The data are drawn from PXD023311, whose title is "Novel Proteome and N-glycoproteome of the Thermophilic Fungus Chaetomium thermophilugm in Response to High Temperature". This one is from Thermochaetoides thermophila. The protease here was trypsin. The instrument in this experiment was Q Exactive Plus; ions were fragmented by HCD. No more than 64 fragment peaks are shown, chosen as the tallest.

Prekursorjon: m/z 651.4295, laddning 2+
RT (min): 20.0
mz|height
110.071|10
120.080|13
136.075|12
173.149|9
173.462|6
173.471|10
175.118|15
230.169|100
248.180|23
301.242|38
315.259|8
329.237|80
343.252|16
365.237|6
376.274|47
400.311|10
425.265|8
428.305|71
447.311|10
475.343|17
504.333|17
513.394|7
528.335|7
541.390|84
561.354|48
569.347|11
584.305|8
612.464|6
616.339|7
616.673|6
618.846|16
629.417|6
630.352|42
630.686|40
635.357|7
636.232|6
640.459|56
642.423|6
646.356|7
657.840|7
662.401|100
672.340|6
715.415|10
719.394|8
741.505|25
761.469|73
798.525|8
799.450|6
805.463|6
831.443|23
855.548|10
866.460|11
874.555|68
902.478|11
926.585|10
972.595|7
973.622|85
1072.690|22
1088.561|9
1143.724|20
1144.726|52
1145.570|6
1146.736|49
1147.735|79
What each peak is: 376.274 (y1); 447.311 (y2); 504.333 (y3); 561.354 (y4); 662.401 (y5); 761.469 (y6); 874.555 (y7); 973.622 (y8); 329.237 (b1); 428.305 (b2); 541.390 (b3); 640.459 (b4); 741.505 (b5); 798.525 (b6); 855.548 (b7); 926.585 (b8); 301.242 (a1); 400.311 (a2); 513.394 (a3); 612.464 (a4); 642.423 (parent-18(2+)); 230.169 (whole tag)
Best match: (tmt)-VVLVTGGAK(tmt)
Confidence in the match: 0.99
Alternative assignments: none in contention
Modified residues: a TMT 6/10/11-plex tag on the N-terminus and a TMT 6/10/11-plex tag on K9; Chemical formula: C54[13C]8H110N12[15N]2O15; Precursor mass error: -3.0 ppm; Organism: Chaetomium thermophilum; Observed mass: 1300.844 Da